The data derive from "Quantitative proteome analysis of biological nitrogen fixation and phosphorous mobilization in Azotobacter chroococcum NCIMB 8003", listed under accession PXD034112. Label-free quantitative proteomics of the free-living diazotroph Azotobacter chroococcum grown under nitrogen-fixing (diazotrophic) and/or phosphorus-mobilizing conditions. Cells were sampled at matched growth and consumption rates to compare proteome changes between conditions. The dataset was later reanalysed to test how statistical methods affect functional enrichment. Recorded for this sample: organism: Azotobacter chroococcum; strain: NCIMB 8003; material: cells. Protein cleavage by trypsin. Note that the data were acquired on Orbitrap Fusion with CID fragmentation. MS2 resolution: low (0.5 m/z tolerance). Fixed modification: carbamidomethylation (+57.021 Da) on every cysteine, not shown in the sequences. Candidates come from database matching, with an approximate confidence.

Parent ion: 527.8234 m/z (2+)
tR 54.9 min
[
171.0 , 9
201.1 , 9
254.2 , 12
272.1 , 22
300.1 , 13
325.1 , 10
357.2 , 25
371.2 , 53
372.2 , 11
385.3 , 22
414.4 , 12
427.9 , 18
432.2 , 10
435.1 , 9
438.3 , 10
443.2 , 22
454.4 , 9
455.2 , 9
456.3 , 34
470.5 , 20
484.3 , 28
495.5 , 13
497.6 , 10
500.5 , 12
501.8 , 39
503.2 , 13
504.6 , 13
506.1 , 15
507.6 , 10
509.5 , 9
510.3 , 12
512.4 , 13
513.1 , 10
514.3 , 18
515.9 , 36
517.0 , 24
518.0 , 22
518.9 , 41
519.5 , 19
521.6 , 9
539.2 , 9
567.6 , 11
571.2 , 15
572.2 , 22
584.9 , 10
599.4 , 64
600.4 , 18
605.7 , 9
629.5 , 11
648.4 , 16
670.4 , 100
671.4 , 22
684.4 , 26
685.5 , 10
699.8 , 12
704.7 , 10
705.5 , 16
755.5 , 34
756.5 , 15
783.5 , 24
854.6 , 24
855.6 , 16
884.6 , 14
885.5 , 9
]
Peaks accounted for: 371.2: y3+ +PVR, 484.3: y4+ +I, 599.4: y5+ +D, 670.4: y6+ +A, 783.5: y7+ +L, 854.6: y8+ +A, 427.9: y8++, 201.1: b2+ +LS, 272.1: b3+ +A, 385.3: b4+ +L, 456.3: b5+ +A, 571.2: b6+ +D, 684.4: b7+ +I, 254.2: b3-H2O+, 438.3: b5-H2O+, 357.2: a4+, 518.9: p-H2O++, 372.2: y3+ isotope, 600.4: y5+ isotope, 671.4: y6+ isotope, 685.5: b7+ isotope, 855.6: y8+ isotope
Candidate sequences:
1) LSALADIPVR, probability 99%
Elemental formula: C47H83N13O14
Theoretical neutral mass: 1053.6182 Da
Error: +13.3 ppm
Intensity explained: 50%
Bond coverage: 6 of 9